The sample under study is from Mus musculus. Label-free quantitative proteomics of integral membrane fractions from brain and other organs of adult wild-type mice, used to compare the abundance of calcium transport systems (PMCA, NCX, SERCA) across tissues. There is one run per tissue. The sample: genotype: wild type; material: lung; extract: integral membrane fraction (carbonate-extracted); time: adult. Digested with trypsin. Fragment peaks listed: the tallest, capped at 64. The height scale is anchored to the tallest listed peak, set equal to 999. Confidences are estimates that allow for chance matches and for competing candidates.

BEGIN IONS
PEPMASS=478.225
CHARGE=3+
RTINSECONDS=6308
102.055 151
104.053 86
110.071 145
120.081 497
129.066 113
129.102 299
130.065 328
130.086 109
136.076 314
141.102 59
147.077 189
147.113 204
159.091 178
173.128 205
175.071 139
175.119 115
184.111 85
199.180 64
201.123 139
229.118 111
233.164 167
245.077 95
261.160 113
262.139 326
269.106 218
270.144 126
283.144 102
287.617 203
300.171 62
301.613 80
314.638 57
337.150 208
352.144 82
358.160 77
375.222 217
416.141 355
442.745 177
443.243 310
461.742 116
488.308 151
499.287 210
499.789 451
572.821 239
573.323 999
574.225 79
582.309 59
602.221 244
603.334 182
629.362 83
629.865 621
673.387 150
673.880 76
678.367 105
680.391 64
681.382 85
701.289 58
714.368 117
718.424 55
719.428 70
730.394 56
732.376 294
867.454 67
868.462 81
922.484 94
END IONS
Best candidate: MHM[Oxidation]WVEDLLDK
How sure: 0.98
Other candidates: none in contention
Mods: oxidation on M3
Matched intensity: 32%
Source protein: Prenylcysteine oxidase 1 (Pcyox1, Q9CQF9)
Protein's organism: Mus musculus
Precursor neutral mass: 1431.653 Da
Order not shown by the fragments: M1-H2
Marked peaks: 416.141 -> b3, 262.139 -> y2, 129.102 -> y1-H2O, 732.376 -> y6, 602.221 -> b4, 269.106 -> b2, 375.222 -> y3, 147.113 -> y1, 603.334 -> y5, 159.091 -> immonium W, 102.055 -> immonium E, 488.308 -> y4, 110.071 -> immonium H, 714.368 -> y6-H2O, 130.086 -> y1-NH3, 104.053 -> immonium M, 352.144 -> b3-CH4SO, 301.613 -> b4^2, 574.225 -> a4, 358.160 -> int EDL, 701.289 -> b5